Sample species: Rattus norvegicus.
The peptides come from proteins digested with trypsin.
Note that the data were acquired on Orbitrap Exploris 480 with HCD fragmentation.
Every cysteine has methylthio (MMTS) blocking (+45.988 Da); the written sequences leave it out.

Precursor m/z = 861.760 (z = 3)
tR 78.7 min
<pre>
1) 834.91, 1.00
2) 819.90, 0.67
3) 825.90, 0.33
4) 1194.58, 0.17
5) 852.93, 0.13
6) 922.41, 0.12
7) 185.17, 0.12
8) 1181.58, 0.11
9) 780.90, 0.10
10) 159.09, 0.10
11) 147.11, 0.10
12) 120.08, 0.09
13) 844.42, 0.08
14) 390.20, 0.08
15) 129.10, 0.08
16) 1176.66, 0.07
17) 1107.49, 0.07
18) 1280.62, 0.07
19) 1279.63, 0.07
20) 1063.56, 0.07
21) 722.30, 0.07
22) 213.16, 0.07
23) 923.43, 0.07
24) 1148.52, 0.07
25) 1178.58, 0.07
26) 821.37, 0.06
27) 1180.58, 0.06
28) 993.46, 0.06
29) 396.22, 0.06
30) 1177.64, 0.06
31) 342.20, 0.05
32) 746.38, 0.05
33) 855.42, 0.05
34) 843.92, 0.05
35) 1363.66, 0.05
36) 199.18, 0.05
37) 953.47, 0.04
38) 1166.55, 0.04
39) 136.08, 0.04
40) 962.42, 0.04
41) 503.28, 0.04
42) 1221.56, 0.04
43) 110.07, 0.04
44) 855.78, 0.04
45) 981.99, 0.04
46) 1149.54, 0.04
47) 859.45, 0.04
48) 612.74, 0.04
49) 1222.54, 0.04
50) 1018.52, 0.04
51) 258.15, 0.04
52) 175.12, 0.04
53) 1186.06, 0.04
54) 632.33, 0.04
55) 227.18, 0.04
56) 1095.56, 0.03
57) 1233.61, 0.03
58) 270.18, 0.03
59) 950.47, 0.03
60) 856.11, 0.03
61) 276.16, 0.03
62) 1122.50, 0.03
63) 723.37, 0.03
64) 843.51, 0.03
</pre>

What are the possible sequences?
IVGAPM(+15.99)HDLLLWNNATVTTCHSK [0.99]

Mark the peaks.
y8 = 922.41; a2 = 185.17; immonium W = 159.09; y1 = 147.11; y1-H2O = 129.10; b11 = 1176.66; y10 = 1107.49; b10 = 1063.56; y6 = 722.30; b2 = 213.16; y20-H2O++ = 1148.52; y7 = 821.37; y9 = 993.46; int. DLL = 342.20; b21-H2O++ = 1166.55; y11 = 1221.56; immonium H = 110.07; y21++ = 1186.06; b3 = 270.18; b9 = 950.47

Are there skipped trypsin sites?
Missed cleavages: none.

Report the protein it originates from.
C-1-tetrahydrofolate synthase, cytoplasmic (Mthfd1, P27653), residues 176 to 198.

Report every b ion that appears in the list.
b2, b3, b9, b10 and b11.

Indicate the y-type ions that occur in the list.
y1, y6, y7, y8, y9, y10, y11 and y21.